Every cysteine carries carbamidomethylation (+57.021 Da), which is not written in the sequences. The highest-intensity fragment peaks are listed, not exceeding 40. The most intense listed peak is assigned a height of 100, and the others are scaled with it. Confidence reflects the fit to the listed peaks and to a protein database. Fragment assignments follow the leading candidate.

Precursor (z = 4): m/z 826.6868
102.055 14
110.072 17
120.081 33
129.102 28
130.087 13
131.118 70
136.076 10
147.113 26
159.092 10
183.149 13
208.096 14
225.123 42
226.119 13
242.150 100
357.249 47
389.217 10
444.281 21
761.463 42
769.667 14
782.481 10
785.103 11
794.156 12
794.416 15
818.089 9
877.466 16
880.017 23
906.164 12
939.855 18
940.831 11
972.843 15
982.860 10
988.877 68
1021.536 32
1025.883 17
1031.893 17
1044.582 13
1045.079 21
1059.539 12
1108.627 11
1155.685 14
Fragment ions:
102.055	E immonium
110.072	H immonium
120.081	F immonium
129.102	y1-H2O
130.087	y1-NH3
136.076	Y immonium
147.113	y1
225.123	b2-NH3
226.119	internal-PQ
242.150	b2
357.249	y3
389.217	b3
444.281	y4
761.463	y13^2+
782.481	y7
880.017	y16-H3PO4^2+
1021.536	y26^3+
1044.582	y19-H3PO4^2+
1045.079	y19-H3PO4^2+ iso1
1108.627	y20-H3PO4^2+
1155.685	y10
Likeliest peptide: IQFTSLYHKEEAPAS[+79.9663]PLRPLYPQISPLK
Confidence in the match: probable
Mods: phosphorylation on S15
Formula: C151H236N37O44P
Precursor mass error: +2.3 ppm
Backbone bonds with an ion: 8 of 27
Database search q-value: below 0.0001
Protein: Forkhead box protein K1 (FOXK1, P85037)
Location: 199-226
Organism: Homo sapiens
Precursor neutral mass: 3302.718 Da

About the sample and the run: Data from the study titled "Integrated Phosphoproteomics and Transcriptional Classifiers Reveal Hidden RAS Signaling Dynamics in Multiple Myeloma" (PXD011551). Sample origin: Homo sapiens. Experimental condition: health: multiple myeloma; strain: MM.1S; extract: phosphopeptide enrichment (Fe3+-IMAC). Peptides were generated by digestion with trypsin. MS/MS on Q Exactive Plus, fragmentation by HCD.